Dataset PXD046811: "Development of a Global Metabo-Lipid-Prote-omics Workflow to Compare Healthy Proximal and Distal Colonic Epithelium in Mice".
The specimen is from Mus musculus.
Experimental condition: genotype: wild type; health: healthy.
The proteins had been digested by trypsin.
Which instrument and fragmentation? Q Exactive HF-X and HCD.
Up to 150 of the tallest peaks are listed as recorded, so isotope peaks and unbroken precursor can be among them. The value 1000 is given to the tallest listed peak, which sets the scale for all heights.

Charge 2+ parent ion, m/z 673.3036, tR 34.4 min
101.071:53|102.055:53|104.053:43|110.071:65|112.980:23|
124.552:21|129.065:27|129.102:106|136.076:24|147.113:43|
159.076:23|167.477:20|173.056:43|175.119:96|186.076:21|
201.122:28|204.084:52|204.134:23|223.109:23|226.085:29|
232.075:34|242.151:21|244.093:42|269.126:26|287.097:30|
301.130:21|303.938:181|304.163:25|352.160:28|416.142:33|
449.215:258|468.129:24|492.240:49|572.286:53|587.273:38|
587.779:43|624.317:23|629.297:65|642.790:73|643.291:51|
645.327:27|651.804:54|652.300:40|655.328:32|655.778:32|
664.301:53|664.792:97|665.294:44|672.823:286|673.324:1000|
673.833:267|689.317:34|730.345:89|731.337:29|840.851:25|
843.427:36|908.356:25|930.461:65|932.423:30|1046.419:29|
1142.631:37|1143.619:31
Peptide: (+43.01)-ENESLTHSTER [90%]
Mods: carbamylation on the N-terminus
Chemical formula: C52H84N18O24
Calculated mass: 1344.5906 Da
Precursor error: +1.5 ppm
Share of listed intensity explained: 21%
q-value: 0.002
From protein: Palladin (Palld, Q9ET54)
Residues: 1295-1305
Organism: Mus musculus
Marked peaks: imm(E) 102.055 | imm(H) 110.071 | b(1) 173.056 | y(1) 175.119 | b(2) 287.097 | y(2) 304.163 | b(3) 416.142 | y(4) 492.240 | y(10)++ 587.273 | y(10)++ isotope 587.779 | y(5) 629.297 | p-H2O++ 664.301 | p-NH3++ 664.792 | p-NH3++ isotope 665.294 | y(6) 730.345 | y(7) 843.427 | y(8) 930.461